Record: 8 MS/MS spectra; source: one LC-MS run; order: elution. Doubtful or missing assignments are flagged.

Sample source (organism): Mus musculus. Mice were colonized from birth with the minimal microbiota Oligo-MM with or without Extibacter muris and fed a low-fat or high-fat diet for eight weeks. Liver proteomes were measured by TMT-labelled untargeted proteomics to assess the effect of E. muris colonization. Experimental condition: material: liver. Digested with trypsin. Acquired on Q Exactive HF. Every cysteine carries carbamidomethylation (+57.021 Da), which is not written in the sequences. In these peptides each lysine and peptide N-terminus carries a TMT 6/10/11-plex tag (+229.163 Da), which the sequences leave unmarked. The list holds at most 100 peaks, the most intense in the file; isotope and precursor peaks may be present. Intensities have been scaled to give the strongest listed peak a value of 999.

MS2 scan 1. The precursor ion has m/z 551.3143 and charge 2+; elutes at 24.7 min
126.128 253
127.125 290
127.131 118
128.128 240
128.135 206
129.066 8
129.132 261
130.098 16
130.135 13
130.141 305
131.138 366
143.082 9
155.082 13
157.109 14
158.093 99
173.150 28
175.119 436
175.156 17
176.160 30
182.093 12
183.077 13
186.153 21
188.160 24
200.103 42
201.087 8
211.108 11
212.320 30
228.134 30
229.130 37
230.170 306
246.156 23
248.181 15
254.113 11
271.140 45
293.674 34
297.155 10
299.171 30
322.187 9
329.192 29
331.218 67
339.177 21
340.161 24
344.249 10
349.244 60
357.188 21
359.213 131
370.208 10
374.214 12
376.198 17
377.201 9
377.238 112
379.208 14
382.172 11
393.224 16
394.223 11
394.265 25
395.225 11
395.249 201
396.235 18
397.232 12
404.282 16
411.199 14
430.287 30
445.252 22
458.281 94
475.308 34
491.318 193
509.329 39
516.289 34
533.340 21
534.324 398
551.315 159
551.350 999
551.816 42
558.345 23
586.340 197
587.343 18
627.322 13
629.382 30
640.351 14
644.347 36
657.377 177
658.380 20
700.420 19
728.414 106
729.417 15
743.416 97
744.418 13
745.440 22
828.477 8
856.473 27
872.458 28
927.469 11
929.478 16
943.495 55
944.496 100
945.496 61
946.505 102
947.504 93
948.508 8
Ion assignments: 175.119 (y1 +R) | 246.156 (y2 +A) | 374.214 (y3 +Q) | 445.252 (y4 +A) | 516.289 (y5 +A) | 644.347 (y6 +Q) | 743.416 (y7 +V) | 359.213 (b1 +E) | 458.281 (b2 +V) | 586.340 (b3 +Q) | 657.377 (b4 +A) | 728.414 (b5 +A) | 856.473 (b6 +Q) | 157.109 (y1-H2O) | 158.093 (y1-NH3) | 229.130 (y2-NH3) | 357.188 (y3-NH3) | 627.322 (y6-NH3) | 640.351 (b4-NH3) | 331.218 (a1) | 430.287 (a2) | 558.345 (a3) | 629.382 (a4) | 700.420 (a5) | 828.477 (a6) | 551.315 (prec^2) | 271.140 (internal QAA) | 299.171 (internal VQA) | 370.208 (internal VQAA) | 230.170 (whole tag) | 126.128 (tag reporter) | 127.125 (tag reporter) | 127.131 (tag reporter) | 128.128 (tag reporter) | 128.135 (tag reporter) | 129.132 (tag reporter) | 130.135 (tag reporter) | 130.141 (tag reporter) | 131.138 (tag reporter) | 551.816 (prec^2 13C) | 587.343 (b3 13C) | 658.380 (b4 13C) | 729.417 (b5 13C) | 744.418 (y7 13C)
Proposed sequence: EVQAAQAR [very high, 99%]
Mass error: -0.1 ppm; Taxon: Mus musculus

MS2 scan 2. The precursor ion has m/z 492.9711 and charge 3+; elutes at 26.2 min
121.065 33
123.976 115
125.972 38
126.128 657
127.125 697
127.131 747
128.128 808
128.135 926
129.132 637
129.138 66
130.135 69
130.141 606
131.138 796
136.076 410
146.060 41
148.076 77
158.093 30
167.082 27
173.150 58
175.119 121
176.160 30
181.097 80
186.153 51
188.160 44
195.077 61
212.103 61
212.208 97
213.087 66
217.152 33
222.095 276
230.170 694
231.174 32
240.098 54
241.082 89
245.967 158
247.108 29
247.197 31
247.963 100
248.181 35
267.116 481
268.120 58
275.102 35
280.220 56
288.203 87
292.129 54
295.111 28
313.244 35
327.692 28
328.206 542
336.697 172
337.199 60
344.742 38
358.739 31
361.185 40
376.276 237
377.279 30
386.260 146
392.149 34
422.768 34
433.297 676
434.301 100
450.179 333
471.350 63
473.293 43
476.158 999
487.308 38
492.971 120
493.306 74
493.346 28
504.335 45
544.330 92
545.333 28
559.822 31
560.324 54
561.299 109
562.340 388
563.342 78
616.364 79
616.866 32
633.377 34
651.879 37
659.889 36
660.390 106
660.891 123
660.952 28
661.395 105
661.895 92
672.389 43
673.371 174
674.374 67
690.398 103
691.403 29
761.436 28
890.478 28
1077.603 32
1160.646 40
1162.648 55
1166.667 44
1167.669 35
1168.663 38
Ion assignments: 376.276 (y1 +K) | 433.297 (y2 +G) | 217.152 (y2^2) | 504.335 (y3 +A) | 633.377 (y4 +E) | 761.436 (y5 +Q) | 358.739 (b2^2 +EK) | 422.768 (b3^2 +Q) | 487.308 (y3-NH3) | 492.971 (prec^3) | 230.170 (whole tag) | 126.128 (tag reporter) | 127.125 (tag reporter) | 127.131 (tag reporter) | 128.128 (tag reporter) | 128.135 (tag reporter) | 129.132 (tag reporter) | 129.138 (tag reporter) | 130.135 (tag reporter) | 130.141 (tag reporter) | 131.138 (tag reporter) | 231.174 (whole tag 13C) | 377.279 (y1 13C) | 434.301 (y2 13C) | 493.306 (prec^3 13C)
Proposed sequence: EKQEAGK [high, 85%]
Mass error: -0.1 ppm; Taxon: Mus musculus

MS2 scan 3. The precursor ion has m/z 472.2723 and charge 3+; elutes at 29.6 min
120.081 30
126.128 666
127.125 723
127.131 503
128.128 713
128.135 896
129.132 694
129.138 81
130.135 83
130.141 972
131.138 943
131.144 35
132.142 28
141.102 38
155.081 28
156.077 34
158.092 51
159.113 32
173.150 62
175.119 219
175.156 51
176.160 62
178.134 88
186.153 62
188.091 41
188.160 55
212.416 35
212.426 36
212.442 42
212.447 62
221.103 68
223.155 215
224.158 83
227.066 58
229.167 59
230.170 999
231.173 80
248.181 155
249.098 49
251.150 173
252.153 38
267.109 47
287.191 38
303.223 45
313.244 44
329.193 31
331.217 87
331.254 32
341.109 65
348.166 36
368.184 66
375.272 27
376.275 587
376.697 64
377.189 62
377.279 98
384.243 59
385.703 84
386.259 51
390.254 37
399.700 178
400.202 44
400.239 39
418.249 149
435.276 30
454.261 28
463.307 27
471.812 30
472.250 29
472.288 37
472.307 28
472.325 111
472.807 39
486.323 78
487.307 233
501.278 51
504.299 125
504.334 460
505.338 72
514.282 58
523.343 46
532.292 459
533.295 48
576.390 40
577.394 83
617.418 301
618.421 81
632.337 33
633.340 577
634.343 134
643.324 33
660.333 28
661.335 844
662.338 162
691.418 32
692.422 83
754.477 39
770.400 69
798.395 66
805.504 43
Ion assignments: 376.275 (y1 +K) | 504.334 (y2 +Q) | 617.418 (y3 +L) | 754.477 (y4 +H) | 331.217 (b1 +T) | 418.249 (b2 +S) | 532.292 (b3 +N) | 661.335 (b4 +E) | 798.395 (b5 +H) | 399.700 (b5^2) | 486.323 (y2-H2O) | 487.307 (y2-NH3) | 400.239 (b2-H2O) | 514.282 (b3-H2O) | 643.324 (b4-H2O) | 303.223 (a1) | 390.254 (a2) | 504.299 (a3) | 633.340 (a4) | 770.400 (a5) | 223.155 (internal HL-CO) | 249.098 (internal EH-H2O) | 251.150 (internal HL) | 267.109 (internal EH) | 230.170 (whole tag) | 126.128 (tag reporter) | 127.125 (tag reporter) | 127.131 (tag reporter) | 128.128 (tag reporter) | 128.135 (tag reporter) | 129.132 (tag reporter) | 129.138 (tag reporter) | 130.135 (tag reporter) | 130.141 (tag reporter) | 131.138 (tag reporter) | 131.144 (tag reporter) | 132.142 (tag reporter 13C) | 224.158 (internal HL-CO 13C) | 231.173 (whole tag 13C) | 252.153 (internal HL 13C) | 377.279 (y1 13C) | 400.202 (b5^2 13C) | 505.338 (y2 13C) | 533.295 (b3 13C) | 618.421 (y3 13C) | 634.343 (a4 13C) | 662.338 (b4 13C)
Proposed sequence: TSNEHLQK [very high, 99%]
Mass error: -2.2 ppm; Taxon: Mus musculus

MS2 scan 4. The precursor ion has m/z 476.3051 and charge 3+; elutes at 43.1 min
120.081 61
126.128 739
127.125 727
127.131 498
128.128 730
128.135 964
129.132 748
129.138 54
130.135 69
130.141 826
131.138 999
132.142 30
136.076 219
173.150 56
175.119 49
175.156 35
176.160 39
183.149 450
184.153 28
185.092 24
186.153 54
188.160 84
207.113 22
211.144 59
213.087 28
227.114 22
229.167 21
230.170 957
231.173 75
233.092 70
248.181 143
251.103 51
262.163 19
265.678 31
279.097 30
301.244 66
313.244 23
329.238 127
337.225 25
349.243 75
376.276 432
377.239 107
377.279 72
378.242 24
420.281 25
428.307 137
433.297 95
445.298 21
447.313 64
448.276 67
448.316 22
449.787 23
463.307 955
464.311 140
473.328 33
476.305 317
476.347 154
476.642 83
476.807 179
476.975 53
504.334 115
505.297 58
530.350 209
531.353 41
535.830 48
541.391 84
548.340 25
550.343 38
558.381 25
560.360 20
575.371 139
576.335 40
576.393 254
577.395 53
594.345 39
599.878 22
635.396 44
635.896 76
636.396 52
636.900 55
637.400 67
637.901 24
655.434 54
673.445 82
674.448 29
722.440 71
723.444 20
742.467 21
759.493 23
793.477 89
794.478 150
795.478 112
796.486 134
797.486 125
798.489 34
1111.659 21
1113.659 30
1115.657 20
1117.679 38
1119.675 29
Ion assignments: none made
Proposed sequence: no confident match

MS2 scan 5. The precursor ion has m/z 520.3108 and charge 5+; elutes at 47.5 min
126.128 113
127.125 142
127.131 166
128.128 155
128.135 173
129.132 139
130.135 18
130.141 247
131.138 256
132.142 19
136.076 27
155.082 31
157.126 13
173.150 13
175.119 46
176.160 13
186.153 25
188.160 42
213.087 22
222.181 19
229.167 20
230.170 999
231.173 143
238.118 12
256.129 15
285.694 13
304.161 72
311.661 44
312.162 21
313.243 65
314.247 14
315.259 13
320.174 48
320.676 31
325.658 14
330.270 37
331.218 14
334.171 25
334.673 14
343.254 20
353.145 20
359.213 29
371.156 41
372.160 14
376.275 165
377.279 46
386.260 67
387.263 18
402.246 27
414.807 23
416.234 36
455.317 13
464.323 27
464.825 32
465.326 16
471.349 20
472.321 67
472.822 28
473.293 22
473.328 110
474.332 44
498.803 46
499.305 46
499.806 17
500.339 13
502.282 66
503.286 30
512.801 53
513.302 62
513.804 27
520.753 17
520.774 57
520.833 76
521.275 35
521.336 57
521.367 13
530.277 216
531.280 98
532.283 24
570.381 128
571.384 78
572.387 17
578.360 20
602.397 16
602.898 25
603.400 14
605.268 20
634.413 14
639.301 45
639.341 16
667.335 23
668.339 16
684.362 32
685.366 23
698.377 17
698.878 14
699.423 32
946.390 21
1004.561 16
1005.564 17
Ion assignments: 376.275 (y1 +K) | 473.328 (y2 +P) | 570.381 (y3 +P) | 285.694 (y3^2) | 464.323 (y4^2 +K) | 602.397 (y6^2 +YL) | 359.213 (b1 +E) | 416.234 (b2 +G) | 530.277 (b3 +N) | 667.335 (b4 +H) | 334.171 (b4^2) | 512.801 (b5^2 +K) | 455.317 (y2-H2O) | 325.658 (b4-NH3^2) | 1005.564 (b12-H2O^2) | 331.218 (a1) | 502.282 (a3) | 639.341 (a4) | 238.118 (internal PGT-H2O) | 256.129 (internal PGT) | 371.156 (internal PGTD) | 634.413 (internal YLK) | 136.076 (immonium Y) | 230.170 (whole tag) | 126.128 (tag reporter) | 127.125 (tag reporter) | 127.131 (tag reporter) | 128.128 (tag reporter) | 128.135 (tag reporter) | 129.132 (tag reporter) | 130.135 (tag reporter) | 130.141 (tag reporter) | 131.138 (tag reporter) | 132.142 (tag reporter 13C) | 231.173 (whole tag 13C) | 334.673 (b4^2 13C) | 372.160 (internal PGTD 13C) | 377.279 (y1 13C) | 474.332 (y2 13C) | 503.286 (a3 13C) | 513.302 (b5^2 13C) | 513.804 (b5^2 13C2) | 531.280 (b3 13C) | 532.283 (b3 13C2) | 571.384 (y3 13C) | 572.387 (y3 13C2) | 668.339 (b4 13C)
Proposed sequence: EGNHKPGTDYLKPPK [very high, 99%]
Mass error: +1.1 ppm; Taxon: Mus musculus

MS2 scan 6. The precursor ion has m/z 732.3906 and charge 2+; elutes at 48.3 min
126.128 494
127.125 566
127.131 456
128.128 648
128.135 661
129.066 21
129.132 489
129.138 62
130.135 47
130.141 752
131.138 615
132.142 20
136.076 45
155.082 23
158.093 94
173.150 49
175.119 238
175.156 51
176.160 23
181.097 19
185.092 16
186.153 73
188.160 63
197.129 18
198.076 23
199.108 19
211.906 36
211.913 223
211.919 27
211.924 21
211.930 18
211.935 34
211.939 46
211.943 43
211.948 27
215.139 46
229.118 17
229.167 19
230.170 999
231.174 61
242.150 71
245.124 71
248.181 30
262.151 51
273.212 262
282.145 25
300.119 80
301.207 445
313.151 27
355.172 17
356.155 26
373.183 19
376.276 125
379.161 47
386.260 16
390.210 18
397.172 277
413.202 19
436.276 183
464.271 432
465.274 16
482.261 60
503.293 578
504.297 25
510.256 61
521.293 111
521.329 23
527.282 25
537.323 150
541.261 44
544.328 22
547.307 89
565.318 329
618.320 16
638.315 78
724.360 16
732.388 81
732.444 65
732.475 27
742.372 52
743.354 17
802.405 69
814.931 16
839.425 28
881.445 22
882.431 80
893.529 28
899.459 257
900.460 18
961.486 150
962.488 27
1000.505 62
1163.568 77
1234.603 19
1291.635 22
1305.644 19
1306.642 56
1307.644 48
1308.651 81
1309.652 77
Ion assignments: 175.119 (y1 +R) | 262.151 (y2 +S) | 390.210 (y3 +Q) | 503.293 (y4 +L) | 618.320 (y5 +D) | 802.405 (y7 +PS) | 899.459 (y8 +P) | 1000.505 (y9 +T) | 1163.568 (y10 +Y) | 301.207 (b1 +A) | 464.271 (b2 +Y) | 565.318 (b3 +T) | 961.486 (b7) | 158.093 (y1-NH3) | 245.124 (y2-NH3) | 373.183 (y3-NH3) | 881.445 (y8-H2O) | 882.431 (y8-NH3) | 547.307 (b3-H2O) | 273.212 (a1) | 436.276 (a2) | 537.323 (a3) | 732.388 (prec^2) | 181.097 (internal TP-H2O) | 185.092 (internal PS) | 199.108 (internal TP) | 229.118 (internal DL) | 242.150 (internal LQ) | 282.145 (internal PPS) | 300.119 (internal PSD) | 397.172 (internal PPSD) | 413.202 (internal PSDL) | 510.256 (internal PPSDL) | 541.261 (internal PSDLQ) | 638.315 (internal PPSDLQ) | 136.076 (immonium Y) | 230.170 (whole tag) | 126.128 (tag reporter) | 127.125 (tag reporter) | 127.131 (tag reporter) | 128.128 (tag reporter) | 128.135 (tag reporter) | 129.132 (tag reporter) | 129.138 (tag reporter) | 130.135 (tag reporter) | 130.141 (tag reporter) | 131.138 (tag reporter) | 132.142 (tag reporter 13C) | 231.174 (whole tag 13C) | 465.274 (b2 13C) | 504.297 (y4 13C) | 900.460 (y8 13C) | 962.488 (b7 13C)
Proposed sequence: AYTPPSDLQSR [very high, 99%]
Mass error: +3.2 ppm; Taxon: Mus musculus

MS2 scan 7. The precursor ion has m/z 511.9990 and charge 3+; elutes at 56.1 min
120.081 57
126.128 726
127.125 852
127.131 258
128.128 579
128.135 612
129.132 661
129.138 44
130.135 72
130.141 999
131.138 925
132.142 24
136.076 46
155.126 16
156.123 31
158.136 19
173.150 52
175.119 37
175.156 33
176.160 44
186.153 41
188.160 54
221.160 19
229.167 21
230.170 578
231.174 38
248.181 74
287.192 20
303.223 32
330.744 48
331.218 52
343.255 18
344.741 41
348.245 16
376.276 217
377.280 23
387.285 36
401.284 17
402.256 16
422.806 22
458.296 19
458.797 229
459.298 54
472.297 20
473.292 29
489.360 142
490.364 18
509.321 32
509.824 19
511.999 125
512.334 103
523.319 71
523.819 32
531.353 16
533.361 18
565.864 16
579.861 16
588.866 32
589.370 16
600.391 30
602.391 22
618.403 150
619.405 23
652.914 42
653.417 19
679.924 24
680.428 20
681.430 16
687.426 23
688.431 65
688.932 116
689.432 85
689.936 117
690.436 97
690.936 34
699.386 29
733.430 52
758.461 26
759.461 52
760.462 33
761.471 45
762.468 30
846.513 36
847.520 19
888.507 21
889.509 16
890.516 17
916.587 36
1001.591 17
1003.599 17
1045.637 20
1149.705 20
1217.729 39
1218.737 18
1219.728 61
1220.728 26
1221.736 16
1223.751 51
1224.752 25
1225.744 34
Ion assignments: 376.276 (y1 +K) | 489.360 (y2 +L) | 618.403 (y3 +E) | 733.430 (y4 +D) | 846.513 (y5 +L) | 602.391 (y6^2 +K) | 331.218 (b1 +T) | 344.741 (b2^2 +K) | 401.284 (b3^2 +L) | 916.587 (b4 +D) | 458.797 (b4^2) | 1045.637 (b5 +E) | 523.319 (b5^2) | 579.861 (b6^2 +L) | 600.391 (y3-H2O) | 303.223 (a1) | 511.999 (prec^3) | 230.170 (whole tag) | 126.128 (tag reporter) | 127.125 (tag reporter) | 127.131 (tag reporter) | 128.128 (tag reporter) | 128.135 (tag reporter) | 129.132 (tag reporter) | 129.138 (tag reporter) | 130.135 (tag reporter) | 130.141 (tag reporter) | 131.138 (tag reporter) | 132.142 (tag reporter 13C) | 231.174 (whole tag 13C) | 377.280 (y1 13C) | 459.298 (b4^2 13C) | 490.364 (y2 13C) | 512.334 (prec^3 13C) | 523.819 (b5^2 13C) | 619.405 (y3 13C) | 847.520 (y5 13C)
Proposed sequence: TKLDELK [very high, 99%]
Mass error: +0.4 ppm; Taxon: Mus musculus

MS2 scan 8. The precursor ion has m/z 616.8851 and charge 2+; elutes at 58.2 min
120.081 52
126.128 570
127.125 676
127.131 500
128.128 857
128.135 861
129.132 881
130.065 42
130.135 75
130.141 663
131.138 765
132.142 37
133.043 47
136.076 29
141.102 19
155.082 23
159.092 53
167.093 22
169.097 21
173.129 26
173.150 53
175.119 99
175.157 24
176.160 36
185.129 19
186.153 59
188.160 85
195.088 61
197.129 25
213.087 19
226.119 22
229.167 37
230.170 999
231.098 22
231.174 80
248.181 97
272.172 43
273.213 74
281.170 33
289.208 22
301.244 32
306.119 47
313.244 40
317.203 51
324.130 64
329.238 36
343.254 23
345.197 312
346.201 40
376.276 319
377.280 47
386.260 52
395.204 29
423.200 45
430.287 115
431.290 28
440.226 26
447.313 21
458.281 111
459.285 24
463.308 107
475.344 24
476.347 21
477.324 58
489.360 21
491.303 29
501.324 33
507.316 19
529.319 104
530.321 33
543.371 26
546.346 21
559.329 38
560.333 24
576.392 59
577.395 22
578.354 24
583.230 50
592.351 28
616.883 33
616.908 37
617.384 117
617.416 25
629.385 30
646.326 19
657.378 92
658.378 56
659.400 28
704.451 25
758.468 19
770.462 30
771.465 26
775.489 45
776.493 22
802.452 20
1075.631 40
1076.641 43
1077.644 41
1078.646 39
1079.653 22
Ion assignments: 376.276 (y1 +K) | 463.308 (y2 +S) | 576.392 (y3 +L) | 704.451 (y4 +Q) | 775.489 (y5 +A) | 345.197 (b1 +D) | 458.281 (b2 +I) | 529.319 (b3 +A) | 657.378 (b4 +Q) | 770.462 (b5 +L) | 758.468 (y5-NH3) | 317.203 (a1) | 430.287 (a2) | 501.324 (a3) | 629.385 (a4) | 616.883 (prec^2) | 230.170 (whole tag) | 126.128 (tag reporter) | 127.125 (tag reporter) | 127.131 (tag reporter) | 128.128 (tag reporter) | 128.135 (tag reporter) | 129.132 (tag reporter) | 130.135 (tag reporter) | 130.141 (tag reporter) | 131.138 (tag reporter) | 132.142 (tag reporter 13C) | 231.174 (whole tag 13C) | 346.201 (b1 13C) | 377.280 (y1 13C) | 431.290 (a2 13C) | 459.285 (b2 13C) | 530.321 (b3 13C) | 577.395 (y3 13C) | 658.378 (b4 13C) | 771.465 (b5 13C) | 776.493 (y5 13C)
Proposed sequence: DIAQLSK [very high, 99%]
Mass error: +1.2 ppm; Taxon: Mus musculus